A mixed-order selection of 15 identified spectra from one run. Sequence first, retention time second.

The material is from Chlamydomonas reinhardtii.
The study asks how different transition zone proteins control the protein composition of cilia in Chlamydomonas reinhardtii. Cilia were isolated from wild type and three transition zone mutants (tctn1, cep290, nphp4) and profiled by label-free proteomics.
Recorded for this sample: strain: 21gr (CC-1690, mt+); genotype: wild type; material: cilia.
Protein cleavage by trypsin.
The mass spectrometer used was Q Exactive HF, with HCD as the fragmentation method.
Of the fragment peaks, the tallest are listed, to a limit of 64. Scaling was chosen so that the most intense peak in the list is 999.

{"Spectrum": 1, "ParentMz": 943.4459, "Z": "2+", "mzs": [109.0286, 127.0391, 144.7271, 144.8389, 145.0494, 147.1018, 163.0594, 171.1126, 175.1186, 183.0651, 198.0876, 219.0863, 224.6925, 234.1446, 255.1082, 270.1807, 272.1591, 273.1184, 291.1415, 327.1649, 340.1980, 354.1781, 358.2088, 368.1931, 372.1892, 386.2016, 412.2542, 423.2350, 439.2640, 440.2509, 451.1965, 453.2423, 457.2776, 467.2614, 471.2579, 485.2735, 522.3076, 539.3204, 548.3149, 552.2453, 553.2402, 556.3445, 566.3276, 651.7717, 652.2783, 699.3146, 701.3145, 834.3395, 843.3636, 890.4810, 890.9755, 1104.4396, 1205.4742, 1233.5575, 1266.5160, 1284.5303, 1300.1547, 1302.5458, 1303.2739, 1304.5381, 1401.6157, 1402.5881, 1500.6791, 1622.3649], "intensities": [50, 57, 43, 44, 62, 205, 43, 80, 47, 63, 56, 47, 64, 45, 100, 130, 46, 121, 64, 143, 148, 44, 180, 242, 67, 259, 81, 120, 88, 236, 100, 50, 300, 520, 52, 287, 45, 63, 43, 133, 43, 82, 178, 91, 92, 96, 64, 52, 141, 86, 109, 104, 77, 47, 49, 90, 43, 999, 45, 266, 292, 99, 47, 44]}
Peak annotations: internal GL (171.1126), b3-H2O (198.0876), y2 (234.1446), b4-H2O (255.1082), internal GLV (270.1807), internal TGL (272.1591), b4 (273.1184), a5 (358.2088), b5-H2O (368.1931), b5 (386.2016), y4 (451.1965), a6 (457.2776), b6-H2O (467.2614), b6 (485.2735), y5 (552.2453), b7-H2O (566.3276), y12^2 (651.7717), y12^2 M+1 (652.2783), y6 (699.3146), y13^2 (701.3145), y8 (843.3636), y10 (1104.4396), y11 (1205.4742), y12-H2O (1284.5303), y12 (1302.5458), y13 (1401.6157), y14 (1500.6791)
Call: GGTGLVVPTC(cam)TGSFTGC(cam)SK
ID confidence: almost certain
Other possibilities: -
Retention time: 96.8 min

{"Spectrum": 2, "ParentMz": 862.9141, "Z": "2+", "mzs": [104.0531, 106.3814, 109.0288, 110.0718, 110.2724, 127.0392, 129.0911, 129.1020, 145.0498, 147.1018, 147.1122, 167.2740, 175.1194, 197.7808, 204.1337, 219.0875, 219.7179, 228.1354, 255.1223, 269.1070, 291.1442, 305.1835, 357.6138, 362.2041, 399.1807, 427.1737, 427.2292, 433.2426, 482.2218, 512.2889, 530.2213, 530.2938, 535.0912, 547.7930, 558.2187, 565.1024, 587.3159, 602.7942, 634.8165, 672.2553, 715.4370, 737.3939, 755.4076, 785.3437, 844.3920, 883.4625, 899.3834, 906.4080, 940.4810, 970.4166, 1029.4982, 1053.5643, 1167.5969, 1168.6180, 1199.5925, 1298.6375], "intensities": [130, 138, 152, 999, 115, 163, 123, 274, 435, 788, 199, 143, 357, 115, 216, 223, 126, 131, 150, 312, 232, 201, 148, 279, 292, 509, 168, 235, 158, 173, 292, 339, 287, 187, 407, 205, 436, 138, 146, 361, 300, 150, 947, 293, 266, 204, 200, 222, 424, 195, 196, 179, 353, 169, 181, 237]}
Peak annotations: imm. M (104.0531), imm. H (110.0718), y1-H2O (129.1020), y1 (147.1122), y2 (204.1337), internal NL (228.1354), internal MH (269.1070), y3 (305.1835), y4 (362.2041), a4 (399.1807), b4 (427.1737), y5 (433.2426), y6-H2O (512.2889), a5 (530.2213), y6 (530.2938), b5 (558.2187), y7 (587.3159), b6 (672.2553), y9-H2O (737.3939), y9 (755.4076), b7 (785.3437), y11 (883.4625), b9 (899.3834), y12 (940.4810), b10 (970.4166), y13 (1053.5643), y14 (1167.5969), y15 (1298.6375)
Call: SAMHMNLGGAPAGPAGTGK
ID confidence: almost certain
Other possibilities: -
Retention time: 50.1 min

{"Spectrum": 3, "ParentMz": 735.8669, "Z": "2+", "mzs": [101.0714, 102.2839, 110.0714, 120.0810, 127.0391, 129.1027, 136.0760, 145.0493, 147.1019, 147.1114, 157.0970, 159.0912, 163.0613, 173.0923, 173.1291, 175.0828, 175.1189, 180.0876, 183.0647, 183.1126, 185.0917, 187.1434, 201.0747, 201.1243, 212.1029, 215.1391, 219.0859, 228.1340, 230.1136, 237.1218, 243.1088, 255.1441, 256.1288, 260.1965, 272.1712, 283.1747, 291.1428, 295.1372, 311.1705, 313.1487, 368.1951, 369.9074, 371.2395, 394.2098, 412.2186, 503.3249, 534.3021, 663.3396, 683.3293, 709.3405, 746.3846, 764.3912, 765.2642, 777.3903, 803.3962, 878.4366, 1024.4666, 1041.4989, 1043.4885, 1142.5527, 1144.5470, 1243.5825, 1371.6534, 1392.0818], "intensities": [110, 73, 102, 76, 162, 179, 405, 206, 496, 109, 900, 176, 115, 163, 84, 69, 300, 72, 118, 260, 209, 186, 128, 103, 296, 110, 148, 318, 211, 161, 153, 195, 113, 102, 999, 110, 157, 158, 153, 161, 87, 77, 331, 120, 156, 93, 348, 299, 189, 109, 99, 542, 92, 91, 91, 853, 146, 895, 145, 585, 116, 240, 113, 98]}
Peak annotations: a2 (129.1027), imm. Y (136.0760), b2 (157.0970), internal AT (173.0923), y1 (175.1189), internal GAT-H2O (212.1029), b3 (228.1340), internal GAT (230.1136), y2-NH3 (255.1441), y2 (272.1712), b4-H2O (311.1705), y3 (371.2395), b5-H2O (412.2186), y4 (534.3021), y5 (663.3396), y6-H2O (746.3846), y6 (764.3912), y7 (878.4366), y8-NH3 (1024.4666), y8 (1041.4989), y9 (1142.5527), y10 (1243.5825), y12 (1371.6534)
Call: VGATTYNTEYVPR
ID confidence: almost certain
Other possibilities: -
Retention time: 52.9 min

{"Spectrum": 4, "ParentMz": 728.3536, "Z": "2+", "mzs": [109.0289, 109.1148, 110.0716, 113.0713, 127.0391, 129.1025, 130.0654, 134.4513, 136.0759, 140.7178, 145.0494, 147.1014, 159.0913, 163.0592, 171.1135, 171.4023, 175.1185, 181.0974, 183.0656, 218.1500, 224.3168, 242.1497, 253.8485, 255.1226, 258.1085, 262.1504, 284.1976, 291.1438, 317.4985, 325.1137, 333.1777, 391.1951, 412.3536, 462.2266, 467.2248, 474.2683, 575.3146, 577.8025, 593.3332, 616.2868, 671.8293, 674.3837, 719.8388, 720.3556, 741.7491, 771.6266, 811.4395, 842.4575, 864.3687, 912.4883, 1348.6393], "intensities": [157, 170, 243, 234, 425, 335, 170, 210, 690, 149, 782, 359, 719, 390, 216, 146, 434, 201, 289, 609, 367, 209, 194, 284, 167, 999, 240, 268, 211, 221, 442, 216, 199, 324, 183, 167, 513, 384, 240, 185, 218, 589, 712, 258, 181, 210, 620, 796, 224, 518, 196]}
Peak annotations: imm. H (110.0716), imm. W (159.0913), y1 (175.1185), y2 (262.1504), internal VIA (284.1976), y3 (391.1951), y4 (462.2266), y5 (575.3146), y10^2 (577.8025), y6 (674.3837), precursor-NH3^2 (719.8388), y7 (811.4395), b7-NH3 (864.3687), y8 (912.4883)
Call: WDNQTHVIAESR
ID confidence: almost certain
Other possibilities: -
Retention time: 23.3 min

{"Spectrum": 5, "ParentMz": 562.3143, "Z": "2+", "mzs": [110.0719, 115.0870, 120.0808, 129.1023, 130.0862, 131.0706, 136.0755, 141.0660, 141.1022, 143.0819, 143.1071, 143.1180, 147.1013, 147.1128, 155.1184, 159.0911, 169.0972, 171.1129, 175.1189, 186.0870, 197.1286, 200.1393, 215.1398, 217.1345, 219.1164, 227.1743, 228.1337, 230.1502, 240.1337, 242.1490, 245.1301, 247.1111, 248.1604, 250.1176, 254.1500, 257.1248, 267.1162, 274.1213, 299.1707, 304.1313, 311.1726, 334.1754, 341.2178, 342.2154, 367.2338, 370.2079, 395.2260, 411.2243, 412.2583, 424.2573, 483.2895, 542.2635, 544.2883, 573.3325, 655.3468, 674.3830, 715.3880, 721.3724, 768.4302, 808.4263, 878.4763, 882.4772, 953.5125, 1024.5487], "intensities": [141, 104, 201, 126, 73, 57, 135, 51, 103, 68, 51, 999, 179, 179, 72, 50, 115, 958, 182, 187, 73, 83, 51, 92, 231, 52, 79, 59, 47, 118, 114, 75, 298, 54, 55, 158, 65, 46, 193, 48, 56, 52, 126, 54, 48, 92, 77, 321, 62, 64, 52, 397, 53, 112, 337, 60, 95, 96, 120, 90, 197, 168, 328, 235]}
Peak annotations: internal AA-CO (115.0870), y1-H2O (129.1023), y1-NH3 (130.0862), imm. Y (136.0755), internal AA (143.0819), a2 (143.1180), y1 (147.1128), b2 (171.1129), internal AN (186.0870), internal NL-CO (200.1393), internal LL (227.1743), internal NL (228.1337), y2-H2O (230.1502), b3 (242.1490), internal LM (245.1301), y2 (248.1604), internal AAN (257.1248), internal ANL (299.1707), internal NLL (341.2178), internal AANL (370.2079), y3 (411.2243), internal ANLL (412.2583), y4 (542.2635), y5 (655.3468), y6 (768.4302), y7 (882.4772), y8 (953.5125), y9 (1024.5487)
Call: VAANLLMYTK
ID confidence: almost certain
Other possibilities: -
Retention time: 83.2 min

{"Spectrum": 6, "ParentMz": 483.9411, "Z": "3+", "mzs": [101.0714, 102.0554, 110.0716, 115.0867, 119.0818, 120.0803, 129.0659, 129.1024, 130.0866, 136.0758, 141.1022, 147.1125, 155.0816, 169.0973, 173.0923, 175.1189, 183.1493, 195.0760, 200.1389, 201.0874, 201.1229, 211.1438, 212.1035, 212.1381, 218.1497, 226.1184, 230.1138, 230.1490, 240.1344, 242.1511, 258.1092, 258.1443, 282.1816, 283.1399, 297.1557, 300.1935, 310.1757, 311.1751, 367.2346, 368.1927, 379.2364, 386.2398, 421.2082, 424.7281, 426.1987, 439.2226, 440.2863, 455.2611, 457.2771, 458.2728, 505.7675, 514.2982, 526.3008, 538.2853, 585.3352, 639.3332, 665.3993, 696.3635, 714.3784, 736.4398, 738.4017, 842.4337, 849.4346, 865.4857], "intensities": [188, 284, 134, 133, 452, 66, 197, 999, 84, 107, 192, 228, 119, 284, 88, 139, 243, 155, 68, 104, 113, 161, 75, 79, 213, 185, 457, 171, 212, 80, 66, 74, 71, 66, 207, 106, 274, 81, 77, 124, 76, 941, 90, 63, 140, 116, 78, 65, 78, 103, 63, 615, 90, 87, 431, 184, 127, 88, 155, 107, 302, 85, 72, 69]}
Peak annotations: imm. E (102.0554), y1-H2O (129.1024), y1-NH3 (130.0866), y1 (147.1125), y2-H2O (200.1389), y2-NH3 (201.1229), b2-H2O (212.1381), y2 (218.1497), internal PAG (226.1184), b2 (230.1490), internal APA (240.1344), internal GAE (258.1092), internal LPA (282.1816), internal PAGA (297.1557), b3-NH3 (310.1757), internal PLPA (379.2364), y4 (386.2398), b9-NH3^2 (424.7281), internal PAGAE (426.1987), b4 (440.2863), y5 (457.2771), y12^2 (505.7675), y6 (514.2982), y7 (585.3352), b7 (665.3993), y8-H2O (696.3635), y8 (714.3784), b8 (736.4398), y10 (842.4337), b9 (865.4857)
Call: TKPLPAGAEAGAPAAK
ID confidence: almost certain
Other possibilities: -
Retention time: 14.1 min

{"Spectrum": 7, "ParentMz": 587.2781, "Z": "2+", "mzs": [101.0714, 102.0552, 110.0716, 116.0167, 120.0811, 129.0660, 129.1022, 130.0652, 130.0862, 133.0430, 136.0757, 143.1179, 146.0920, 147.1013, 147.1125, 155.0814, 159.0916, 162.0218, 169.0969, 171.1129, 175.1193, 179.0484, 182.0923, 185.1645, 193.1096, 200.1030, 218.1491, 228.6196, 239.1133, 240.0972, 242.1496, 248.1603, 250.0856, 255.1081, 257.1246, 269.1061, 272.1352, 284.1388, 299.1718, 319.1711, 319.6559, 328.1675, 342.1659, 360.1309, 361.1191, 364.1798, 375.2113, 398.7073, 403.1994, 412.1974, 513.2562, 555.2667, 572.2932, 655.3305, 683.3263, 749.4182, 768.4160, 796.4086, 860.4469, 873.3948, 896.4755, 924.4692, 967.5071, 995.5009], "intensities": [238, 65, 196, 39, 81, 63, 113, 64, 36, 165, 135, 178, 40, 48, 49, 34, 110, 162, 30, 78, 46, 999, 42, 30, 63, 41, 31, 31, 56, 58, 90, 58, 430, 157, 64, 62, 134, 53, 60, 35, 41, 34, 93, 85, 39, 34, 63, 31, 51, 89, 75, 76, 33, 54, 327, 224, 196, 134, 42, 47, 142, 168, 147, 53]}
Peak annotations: imm. Q (101.0714), imm. C(cam) (133.0430), imm. W (159.0916), y1 (179.0484), internal QA (200.1030), internal QI (242.1496), y2 (250.0856), b2-NH3 (255.1081), b2 (272.1352), internal PW (284.1388), b5^2 (342.1659), y3-H2O (360.1309), y3-NH3 (361.1191), b6^2 (398.7073), internal PWQ (412.1974), b4 (555.2667), a5 (655.3305), b5 (683.3263), a6 (768.4160), b6 (796.4086), a7 (896.4755), b7 (924.4692), a8 (967.5071), b8 (995.5009)
Call: DRPWQIQAC(cam)
ID confidence: almost certain
Other possibilities: -
Retention time: 56.5 min

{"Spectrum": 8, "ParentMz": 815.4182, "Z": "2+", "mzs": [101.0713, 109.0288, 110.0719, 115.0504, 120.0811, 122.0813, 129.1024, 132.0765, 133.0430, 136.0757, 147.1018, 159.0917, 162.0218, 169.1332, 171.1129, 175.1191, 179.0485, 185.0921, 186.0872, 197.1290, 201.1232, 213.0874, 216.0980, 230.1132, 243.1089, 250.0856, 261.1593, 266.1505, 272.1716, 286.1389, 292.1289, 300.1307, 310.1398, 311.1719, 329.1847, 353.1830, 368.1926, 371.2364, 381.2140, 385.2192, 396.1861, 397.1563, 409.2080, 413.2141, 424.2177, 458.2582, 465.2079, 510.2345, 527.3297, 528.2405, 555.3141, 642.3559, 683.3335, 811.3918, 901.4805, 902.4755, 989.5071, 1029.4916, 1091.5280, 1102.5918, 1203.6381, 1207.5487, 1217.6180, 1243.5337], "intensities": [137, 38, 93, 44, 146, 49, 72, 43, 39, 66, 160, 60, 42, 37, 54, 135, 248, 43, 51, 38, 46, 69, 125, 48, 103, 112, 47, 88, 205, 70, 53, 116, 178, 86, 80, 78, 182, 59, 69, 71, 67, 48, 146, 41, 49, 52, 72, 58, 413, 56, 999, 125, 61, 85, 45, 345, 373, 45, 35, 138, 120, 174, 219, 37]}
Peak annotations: imm. Q (101.0713), b2 (115.0504), imm. Y (136.0757), y1 (175.1191), b3 (243.1089), y2 (272.1716), internal GLD (286.1389), b4 (300.1307), y3 (371.2364), a5 (385.2192), b5-NH3 (396.1861), b5 (413.2141), b6-H2O (510.2345), y5 (527.3297), b6 (528.2405), y6 (642.3559), y8 (902.4755), y9 (989.5071), y10 (1102.5918), y11 (1217.6180)
Call: GGQGLDISPYN(deam)GVVPR
ID confidence: almost certain
Other possibilities: -
Retention time: 106.9 min

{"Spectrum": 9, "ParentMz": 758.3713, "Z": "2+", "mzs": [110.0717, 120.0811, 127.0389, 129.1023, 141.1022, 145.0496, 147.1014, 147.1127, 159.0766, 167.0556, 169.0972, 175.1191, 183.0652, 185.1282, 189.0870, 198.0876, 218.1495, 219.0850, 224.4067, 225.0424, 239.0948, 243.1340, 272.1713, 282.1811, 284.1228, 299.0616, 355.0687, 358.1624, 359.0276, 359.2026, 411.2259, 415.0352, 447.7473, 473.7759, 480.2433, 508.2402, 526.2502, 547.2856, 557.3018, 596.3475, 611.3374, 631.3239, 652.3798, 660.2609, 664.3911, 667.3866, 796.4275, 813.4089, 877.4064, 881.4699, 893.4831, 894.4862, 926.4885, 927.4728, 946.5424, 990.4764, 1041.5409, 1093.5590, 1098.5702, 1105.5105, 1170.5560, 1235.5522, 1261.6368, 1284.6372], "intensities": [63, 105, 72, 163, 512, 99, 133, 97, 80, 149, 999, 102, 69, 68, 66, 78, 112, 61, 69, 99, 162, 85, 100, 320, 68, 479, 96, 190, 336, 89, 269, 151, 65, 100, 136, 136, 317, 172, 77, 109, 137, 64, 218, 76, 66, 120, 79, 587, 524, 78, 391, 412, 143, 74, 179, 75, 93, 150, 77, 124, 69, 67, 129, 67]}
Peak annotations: y1-H2O (129.1023), a2 (141.1022), y1 (147.1127), b2 (169.0972), y2 (218.1495), b3 (282.1811), internal LED (358.1624), b4 (411.2259), b5-H2O (508.2402), b5 (526.2502), y9-CH4SO (813.4089), y9 (877.4064), y10-CH4SO (926.4885), y11 (1105.5105), y12-CH4SO (1170.5560)
Call: PALEDLPGM(ox)SAEAAK
ID confidence: highly likely
Other possibilities: PALEDLP(ox)GMSAEAAK [less likely]
Retention time: 63.5 min

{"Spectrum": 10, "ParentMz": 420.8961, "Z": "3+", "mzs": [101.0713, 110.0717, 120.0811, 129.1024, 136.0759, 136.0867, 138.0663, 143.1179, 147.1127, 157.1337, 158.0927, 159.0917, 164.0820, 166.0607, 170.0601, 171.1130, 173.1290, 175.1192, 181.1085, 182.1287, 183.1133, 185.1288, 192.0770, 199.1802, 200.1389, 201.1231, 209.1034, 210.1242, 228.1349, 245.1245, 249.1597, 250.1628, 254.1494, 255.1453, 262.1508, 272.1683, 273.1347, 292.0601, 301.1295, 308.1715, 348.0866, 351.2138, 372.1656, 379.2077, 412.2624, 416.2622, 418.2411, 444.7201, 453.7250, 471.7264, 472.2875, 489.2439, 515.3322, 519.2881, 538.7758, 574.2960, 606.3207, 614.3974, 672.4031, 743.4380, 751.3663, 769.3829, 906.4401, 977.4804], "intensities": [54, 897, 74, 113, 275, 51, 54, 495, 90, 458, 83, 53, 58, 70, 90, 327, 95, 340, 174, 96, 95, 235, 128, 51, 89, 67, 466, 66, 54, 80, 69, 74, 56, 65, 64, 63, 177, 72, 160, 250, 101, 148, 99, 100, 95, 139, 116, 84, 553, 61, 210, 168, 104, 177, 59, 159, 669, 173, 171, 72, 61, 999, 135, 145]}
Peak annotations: imm. H (110.0717), imm. Y (136.0759), internal AV-CO (143.1179), a2 (157.1337), y1-NH3 (158.0927), internal AV (171.1130), y1 (175.1192), internal AH-CO (181.1085), b2 (185.1288), internal AH (209.1034), y2-NH3 (245.1245), y2 (262.1508), internal HY-CO (273.1347), internal HY (301.1295), internal VAH (308.1715), internal AHY (372.1656), internal AVAH (379.2077), y4 (418.2411), y8-H2O^2 (444.7201), y8^2 (453.7250), y9^2 (489.2439), y5 (519.2881), y10^2 (538.7758), y11^2 (574.2960), y6 (606.3207), y7-H2O (751.3663), y7 (769.3829), y8 (906.4401), y9 (977.4804)
Call: IAVAHYSTGVSR
ID confidence: almost certain
Other possibilities: -
Retention time: 20.3 min

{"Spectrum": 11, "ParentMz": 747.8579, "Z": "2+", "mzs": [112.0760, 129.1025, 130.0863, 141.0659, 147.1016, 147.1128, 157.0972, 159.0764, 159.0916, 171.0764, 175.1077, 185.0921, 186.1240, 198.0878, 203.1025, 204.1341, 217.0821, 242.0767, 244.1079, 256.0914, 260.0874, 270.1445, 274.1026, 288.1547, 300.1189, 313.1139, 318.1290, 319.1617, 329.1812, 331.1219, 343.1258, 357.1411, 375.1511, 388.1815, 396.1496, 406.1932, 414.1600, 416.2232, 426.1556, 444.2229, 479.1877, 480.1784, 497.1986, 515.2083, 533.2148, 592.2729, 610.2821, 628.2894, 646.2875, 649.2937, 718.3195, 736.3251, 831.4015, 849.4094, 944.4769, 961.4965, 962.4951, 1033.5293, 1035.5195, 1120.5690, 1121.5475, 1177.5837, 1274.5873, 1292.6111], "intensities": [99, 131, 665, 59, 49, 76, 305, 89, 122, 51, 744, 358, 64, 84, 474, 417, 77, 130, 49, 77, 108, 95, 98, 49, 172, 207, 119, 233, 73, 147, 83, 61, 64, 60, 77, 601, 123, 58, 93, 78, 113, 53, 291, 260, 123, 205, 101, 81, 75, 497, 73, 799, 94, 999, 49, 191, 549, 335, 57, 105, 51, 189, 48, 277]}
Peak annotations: y1-H2O (129.1025), y1-NH3 (130.0863), internal SA-H2O (141.0659), y1 (147.1128), internal SA (159.0764), imm. W (159.0916), a2 (175.1077), b2-H2O (185.0921), y2-H2O (186.1240), b2 (203.1025), y2 (204.1341), internal TD (217.0821), internal DGS-H2O (242.0767), internal GW (244.1079), internal TDG-H2O (256.0914), internal DGS (260.0874), internal TDG (274.1026), b3-H2O (300.1189), b3 (318.1290), y3 (319.1617), internal GSAI (329.1812), internal DGSA (331.1219), b4-H2O (357.1411), b4 (375.1511), y4-H2O (388.1815), y4 (406.1932), internal LSGW (444.2229), b6-H2O (515.2083), b6 (533.2148), y5 (592.2729), b7-H2O (628.2894), y6 (649.2937), y7-H2O (718.3195), y7 (736.3251), y8-H2O (831.4015), y8 (849.4094), y9-H2O (944.4769), y9 (962.4951), y10 (1033.5293), y11 (1120.5690), y12 (1177.5837), y13 (1292.6111)
Call: TTDGSAILSGWSDGK
ID confidence: almost certain
Other possibilities: -
Retention time: 89.6 min

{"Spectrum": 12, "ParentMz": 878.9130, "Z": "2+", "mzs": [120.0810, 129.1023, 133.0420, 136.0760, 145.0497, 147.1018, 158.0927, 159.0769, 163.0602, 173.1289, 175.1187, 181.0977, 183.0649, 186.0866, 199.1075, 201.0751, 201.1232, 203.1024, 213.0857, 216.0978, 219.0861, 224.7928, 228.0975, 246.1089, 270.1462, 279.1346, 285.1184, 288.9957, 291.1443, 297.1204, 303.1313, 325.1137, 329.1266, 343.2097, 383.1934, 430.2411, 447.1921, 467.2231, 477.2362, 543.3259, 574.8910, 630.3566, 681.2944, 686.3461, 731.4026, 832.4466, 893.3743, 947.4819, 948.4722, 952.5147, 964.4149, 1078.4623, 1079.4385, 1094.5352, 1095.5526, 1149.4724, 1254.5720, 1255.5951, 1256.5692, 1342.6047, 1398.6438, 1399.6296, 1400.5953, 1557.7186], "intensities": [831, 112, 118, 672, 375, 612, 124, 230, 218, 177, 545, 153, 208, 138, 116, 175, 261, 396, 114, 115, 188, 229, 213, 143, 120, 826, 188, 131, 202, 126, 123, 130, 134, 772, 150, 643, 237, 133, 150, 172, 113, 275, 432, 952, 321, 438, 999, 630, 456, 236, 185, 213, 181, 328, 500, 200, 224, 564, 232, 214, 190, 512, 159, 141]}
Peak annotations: imm. F (120.0810), imm. C(cam) (133.0420), y1-NH3 (158.0927), a2 (173.1289), y1 (175.1187), b2 (201.1232), internal GTG (216.0978), internal SGT-H2O (228.0975), internal SGT (246.1089), internal SGTG (303.1313), y3 (343.2097), y4 (430.2411), y5 (543.3259), y6 (630.3566), y7 (731.4026), y8 (832.4466), y9 (947.4819), y10 (1094.5352), y11 (1254.5720), y13 (1398.6438)
Call: LSGTGSC(cam)FDTTSLSPAR
ID confidence: almost certain
Other possibilities: -
Retention time: 76.5 min

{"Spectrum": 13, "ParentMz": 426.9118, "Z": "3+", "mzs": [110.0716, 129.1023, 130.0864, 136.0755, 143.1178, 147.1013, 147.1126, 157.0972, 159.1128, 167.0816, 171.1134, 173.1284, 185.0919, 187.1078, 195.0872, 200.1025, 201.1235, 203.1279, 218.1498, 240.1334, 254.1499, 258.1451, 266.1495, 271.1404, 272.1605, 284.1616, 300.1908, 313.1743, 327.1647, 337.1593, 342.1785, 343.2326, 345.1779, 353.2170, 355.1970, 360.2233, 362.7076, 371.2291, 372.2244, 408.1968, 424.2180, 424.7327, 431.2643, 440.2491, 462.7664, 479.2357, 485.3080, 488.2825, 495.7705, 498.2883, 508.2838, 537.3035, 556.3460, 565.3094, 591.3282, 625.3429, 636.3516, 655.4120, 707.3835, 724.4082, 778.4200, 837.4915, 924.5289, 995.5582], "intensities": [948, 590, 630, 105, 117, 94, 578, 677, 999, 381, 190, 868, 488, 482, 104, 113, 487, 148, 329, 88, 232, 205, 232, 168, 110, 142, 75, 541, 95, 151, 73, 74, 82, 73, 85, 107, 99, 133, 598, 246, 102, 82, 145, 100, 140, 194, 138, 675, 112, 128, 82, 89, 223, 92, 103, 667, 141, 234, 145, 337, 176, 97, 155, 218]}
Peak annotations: imm. H (110.0716), y1-H2O (129.1023), y1-NH3 (130.0864), internal VA-CO (143.1178), y1 (147.1126), a2 (157.0972), internal SV-CO (159.1128), b2-H2O (167.0816), internal VA (171.1134), b2 (185.0919), internal SV (187.1078), internal HG (195.0872), internal GAA (200.1025), y2-NH3 (201.1235), y2 (218.1498), internal SVA-H2O (240.1334), internal SVA (258.1451), b3-H2O (266.1495), internal GAAA (271.1404), y3-NH3 (272.1605), b3 (284.1616), internal SLV (300.1908), y7^2 (313.1743), internal HGAA (337.1593), internal SVAS (345.1779), b4 (355.1970), y4 (360.2233), y8^2 (362.7076), internal VASL (371.2291), b5-H2O (424.2180), b9^2 (424.7327), y5 (431.2643), y10^2 (462.7664), y6 (488.2825), b11^2 (495.7705), y11^2 (498.2883), b6-H2O (537.3035), y13^2 (591.3282), y7 (625.3429), y8-NH3 (707.3835), y8 (724.4082), y9 (837.4915), y10 (924.5289), y11 (995.5582)
Call: PSVASLVHGAAAAK
ID confidence: almost certain
Other possibilities: -
Retention time: 52.9 min

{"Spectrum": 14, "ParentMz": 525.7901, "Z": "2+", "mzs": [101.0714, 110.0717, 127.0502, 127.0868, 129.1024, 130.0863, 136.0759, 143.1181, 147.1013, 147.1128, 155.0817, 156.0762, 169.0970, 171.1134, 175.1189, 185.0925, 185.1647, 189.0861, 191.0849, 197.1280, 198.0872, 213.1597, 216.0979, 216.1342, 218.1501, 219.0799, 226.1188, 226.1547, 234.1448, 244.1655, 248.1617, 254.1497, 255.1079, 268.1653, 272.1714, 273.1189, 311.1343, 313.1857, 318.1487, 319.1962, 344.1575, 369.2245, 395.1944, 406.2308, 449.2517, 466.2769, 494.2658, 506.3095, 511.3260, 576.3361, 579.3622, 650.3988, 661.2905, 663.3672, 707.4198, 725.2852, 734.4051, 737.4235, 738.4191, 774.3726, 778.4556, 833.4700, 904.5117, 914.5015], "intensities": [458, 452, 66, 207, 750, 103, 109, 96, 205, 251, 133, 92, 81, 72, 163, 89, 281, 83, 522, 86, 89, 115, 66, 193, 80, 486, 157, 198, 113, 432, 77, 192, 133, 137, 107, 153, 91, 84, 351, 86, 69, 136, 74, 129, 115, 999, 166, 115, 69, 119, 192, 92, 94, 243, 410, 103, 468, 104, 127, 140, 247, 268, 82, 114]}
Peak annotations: imm. Q (101.0714), b2-H2O (127.0502), y1 (175.1189), b3-H2O (255.1079), y2 (272.1714), b3 (273.1189), internal AGAL (313.1857), b4 (344.1575), y3 (369.2245), y4-NH3 (449.2517), y4 (466.2769), y5 (579.3622), y6 (650.3988), y7 (707.4198), y8 (778.4556)
Call: GSQAGALPPPR
ID confidence: almost certain
Other possibilities: -
Retention time: 11.3 min

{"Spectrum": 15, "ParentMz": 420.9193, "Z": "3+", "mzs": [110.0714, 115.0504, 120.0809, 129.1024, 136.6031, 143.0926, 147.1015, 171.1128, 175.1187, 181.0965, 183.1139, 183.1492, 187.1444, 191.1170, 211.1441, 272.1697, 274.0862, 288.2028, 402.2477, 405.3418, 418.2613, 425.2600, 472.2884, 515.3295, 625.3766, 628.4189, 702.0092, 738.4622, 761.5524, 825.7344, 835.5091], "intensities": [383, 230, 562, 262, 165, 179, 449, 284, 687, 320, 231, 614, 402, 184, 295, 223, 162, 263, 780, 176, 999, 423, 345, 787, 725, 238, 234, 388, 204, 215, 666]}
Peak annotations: imm. H (110.0714), b2 (115.0504), y1 (175.1187), y2 (288.2028), y7^2 (418.2613), y3 (425.2600), y5 (625.3766), y6 (738.4622), y7 (835.5091)
Call: GGPTLPLTVHLR
ID confidence: almost certain
Other possibilities: -
Retention time: 102.9 min